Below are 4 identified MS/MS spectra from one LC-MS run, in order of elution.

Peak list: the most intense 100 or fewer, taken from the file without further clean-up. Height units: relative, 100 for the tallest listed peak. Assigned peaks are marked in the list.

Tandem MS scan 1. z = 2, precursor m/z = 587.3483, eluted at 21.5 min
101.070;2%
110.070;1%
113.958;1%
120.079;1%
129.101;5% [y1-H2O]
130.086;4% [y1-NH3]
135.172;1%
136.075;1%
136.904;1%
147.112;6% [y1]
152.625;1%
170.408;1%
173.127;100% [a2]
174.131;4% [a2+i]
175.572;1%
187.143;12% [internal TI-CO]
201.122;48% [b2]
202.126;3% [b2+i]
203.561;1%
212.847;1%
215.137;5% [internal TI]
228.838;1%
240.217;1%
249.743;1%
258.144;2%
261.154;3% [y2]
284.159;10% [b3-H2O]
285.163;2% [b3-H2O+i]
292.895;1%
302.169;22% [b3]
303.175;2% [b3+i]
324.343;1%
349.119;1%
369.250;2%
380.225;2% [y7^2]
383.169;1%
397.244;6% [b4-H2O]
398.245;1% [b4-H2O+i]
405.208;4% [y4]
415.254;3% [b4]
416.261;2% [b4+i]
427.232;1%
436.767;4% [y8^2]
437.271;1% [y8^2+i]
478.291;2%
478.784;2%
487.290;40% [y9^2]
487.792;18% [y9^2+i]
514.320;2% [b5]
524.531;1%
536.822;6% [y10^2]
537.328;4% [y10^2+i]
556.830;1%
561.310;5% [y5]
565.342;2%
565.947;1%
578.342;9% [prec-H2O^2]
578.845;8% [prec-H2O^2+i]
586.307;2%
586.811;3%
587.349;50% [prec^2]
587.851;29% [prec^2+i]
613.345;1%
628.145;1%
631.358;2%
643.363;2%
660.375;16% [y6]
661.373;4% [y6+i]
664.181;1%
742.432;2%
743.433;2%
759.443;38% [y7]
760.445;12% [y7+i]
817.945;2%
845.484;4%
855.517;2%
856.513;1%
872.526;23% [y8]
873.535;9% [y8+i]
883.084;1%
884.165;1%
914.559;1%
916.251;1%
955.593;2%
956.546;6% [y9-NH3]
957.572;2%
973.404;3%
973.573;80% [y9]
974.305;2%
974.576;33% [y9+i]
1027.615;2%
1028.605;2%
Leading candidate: TVTIVVRGSNK
Posterior probability: 99%
Formula: C50H92N16O16
Monoisotopic mass: 1172.6877 Da
Explained intensity: 89%
Precursor neutral mass: 1172.682 Da
Order taken from the database: G8-S9

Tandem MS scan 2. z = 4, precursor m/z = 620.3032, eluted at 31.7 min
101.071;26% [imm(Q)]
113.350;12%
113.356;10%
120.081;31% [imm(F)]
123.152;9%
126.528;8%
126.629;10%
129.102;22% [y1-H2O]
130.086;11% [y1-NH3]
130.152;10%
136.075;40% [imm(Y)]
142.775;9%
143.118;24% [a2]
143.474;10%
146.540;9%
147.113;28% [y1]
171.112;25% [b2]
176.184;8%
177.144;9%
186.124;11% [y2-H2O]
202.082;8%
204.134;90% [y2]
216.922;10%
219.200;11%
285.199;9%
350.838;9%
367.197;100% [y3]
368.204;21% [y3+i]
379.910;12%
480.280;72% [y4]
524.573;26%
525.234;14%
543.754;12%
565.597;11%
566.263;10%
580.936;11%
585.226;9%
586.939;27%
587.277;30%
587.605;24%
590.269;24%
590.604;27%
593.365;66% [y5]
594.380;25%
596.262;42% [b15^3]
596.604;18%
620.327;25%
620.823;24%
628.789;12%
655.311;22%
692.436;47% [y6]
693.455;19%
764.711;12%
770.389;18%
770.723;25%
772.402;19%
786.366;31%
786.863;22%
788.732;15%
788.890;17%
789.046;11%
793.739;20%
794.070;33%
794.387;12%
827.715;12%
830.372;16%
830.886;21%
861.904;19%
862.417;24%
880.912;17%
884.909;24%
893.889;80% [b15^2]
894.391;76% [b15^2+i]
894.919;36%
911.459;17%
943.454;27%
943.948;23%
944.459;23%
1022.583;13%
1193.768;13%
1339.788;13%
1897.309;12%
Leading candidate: VANHM(ox)DGFQRHFDSQVIIYGK
Posterior probability: 90%
Formula: C110H164N32O32S
Monoisotopic mass: 2477.1910 Da
Explained intensity: 43%
Precursor neutral mass: 2477.184 Da
Order taken from the database: V1-A2, N3-Q15

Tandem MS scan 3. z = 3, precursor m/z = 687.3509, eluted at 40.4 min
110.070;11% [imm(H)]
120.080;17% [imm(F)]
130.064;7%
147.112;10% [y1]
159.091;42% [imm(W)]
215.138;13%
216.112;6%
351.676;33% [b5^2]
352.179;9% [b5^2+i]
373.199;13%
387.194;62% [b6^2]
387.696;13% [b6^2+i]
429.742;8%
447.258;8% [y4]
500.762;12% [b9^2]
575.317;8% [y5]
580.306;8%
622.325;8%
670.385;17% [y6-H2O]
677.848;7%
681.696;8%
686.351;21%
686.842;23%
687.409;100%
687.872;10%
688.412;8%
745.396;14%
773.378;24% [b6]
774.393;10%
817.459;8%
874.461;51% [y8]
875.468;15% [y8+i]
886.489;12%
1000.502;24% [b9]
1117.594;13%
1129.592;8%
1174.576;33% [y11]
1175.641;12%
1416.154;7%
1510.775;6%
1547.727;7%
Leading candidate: FRHFNALGGWGELQNSVK
Posterior probability: 90%
Formula: C94H138N28O25
Monoisotopic mass: 2059.0388 Da
Explained intensity: 53%
Precursor neutral mass: 2059.031 Da
Order taken from the database: F1-N5, G11-L13, N15-V17

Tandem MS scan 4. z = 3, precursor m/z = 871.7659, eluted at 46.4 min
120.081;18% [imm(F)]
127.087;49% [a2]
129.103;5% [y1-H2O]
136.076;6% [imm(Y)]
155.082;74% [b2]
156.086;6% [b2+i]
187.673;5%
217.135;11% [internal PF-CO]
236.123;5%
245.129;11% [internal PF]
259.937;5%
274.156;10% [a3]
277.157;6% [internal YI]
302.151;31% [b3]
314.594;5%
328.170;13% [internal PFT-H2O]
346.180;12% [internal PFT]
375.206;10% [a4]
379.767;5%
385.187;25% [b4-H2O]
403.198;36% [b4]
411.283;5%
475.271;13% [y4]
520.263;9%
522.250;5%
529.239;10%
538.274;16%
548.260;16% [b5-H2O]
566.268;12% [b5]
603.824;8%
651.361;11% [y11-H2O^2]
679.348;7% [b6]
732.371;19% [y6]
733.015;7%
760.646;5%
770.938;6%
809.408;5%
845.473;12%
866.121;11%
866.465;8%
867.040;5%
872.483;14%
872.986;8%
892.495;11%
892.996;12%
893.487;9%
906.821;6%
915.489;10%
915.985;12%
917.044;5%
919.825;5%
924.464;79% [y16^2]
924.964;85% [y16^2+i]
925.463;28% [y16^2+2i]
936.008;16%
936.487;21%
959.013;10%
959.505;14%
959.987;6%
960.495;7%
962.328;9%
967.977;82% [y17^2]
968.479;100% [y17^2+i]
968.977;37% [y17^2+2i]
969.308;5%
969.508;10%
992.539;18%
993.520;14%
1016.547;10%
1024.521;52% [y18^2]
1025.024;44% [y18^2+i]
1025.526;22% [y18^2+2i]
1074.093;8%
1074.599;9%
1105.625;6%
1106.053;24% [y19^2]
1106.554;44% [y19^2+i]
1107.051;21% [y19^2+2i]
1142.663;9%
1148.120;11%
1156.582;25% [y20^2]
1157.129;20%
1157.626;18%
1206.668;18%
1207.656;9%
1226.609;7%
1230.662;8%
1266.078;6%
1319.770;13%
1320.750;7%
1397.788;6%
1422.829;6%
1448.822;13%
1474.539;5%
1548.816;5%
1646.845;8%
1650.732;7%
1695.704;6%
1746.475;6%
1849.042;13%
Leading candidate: GPFTYISPSNTELTLM(ox)IQERGDK
Posterior probability: 90%
Formula: C114H181N29O39S
Monoisotopic mass: 2612.2792 Da
Explained intensity: 64%
Precursor neutral mass: 2612.276 Da
Order taken from the database: G1-P2, P8-I17, Q18-E19, R20-K23

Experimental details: The sample comes from Homo sapiens. Digestion enzyme: trypsin. The spectra were recorded with HCD fragmentation.